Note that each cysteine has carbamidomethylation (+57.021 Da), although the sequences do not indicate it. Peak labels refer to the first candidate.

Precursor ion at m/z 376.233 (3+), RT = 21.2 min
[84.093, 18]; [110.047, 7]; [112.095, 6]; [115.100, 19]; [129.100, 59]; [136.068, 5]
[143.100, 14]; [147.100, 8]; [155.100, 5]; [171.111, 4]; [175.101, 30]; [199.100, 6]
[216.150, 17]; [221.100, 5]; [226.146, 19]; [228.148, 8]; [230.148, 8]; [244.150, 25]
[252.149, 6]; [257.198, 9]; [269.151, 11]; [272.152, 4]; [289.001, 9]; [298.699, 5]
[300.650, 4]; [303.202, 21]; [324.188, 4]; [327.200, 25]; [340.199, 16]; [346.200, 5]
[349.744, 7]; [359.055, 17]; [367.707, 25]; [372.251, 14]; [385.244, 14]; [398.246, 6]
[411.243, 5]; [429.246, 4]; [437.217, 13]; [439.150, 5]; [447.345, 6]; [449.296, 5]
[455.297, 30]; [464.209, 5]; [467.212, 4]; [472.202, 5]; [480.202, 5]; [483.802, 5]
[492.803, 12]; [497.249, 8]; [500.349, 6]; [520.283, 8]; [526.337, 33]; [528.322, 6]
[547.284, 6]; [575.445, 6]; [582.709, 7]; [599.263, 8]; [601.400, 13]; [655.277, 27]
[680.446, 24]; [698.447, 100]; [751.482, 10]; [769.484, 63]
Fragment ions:
  129.100 y1-H2O
  327.200 int(PTK)
  340.199 b4-H2O
  372.251 y3
  385.244 y7²⁺
  411.243 b5-H2O
  429.246 b5
  449.296 y8²⁺
  483.802 y9-H2O²⁺
  492.803 y9²⁺
  500.349 y4
  528.322 y10²⁺
  601.400 y5
  680.446 y6-H2O
  698.447 y6
  751.482 y7-H2O
  769.484 y7
Possible identities:
#1 AASKAPTKKPK - secure, 99%
Elemental formula: C50H91N15O14
Backbone bonds with an ion: 8 of 10
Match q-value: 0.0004
Source protein: Histone H1.0 (H1-0, P07305)
Protein's organism: Homo sapiens
Measured neutral mass: 1125.677 Da

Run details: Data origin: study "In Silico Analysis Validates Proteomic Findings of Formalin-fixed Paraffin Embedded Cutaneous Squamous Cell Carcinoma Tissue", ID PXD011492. The sample was taken from Homo sapiens. Sample details: material: skin tissue, formalin-fixed paraffin-embedded, laser-capture microdissected; clinical group: cutaneous squamous cell carcinoma tumor. Proteins were proteolysed with trypsin. MS instrument: LTQ Orbitrap.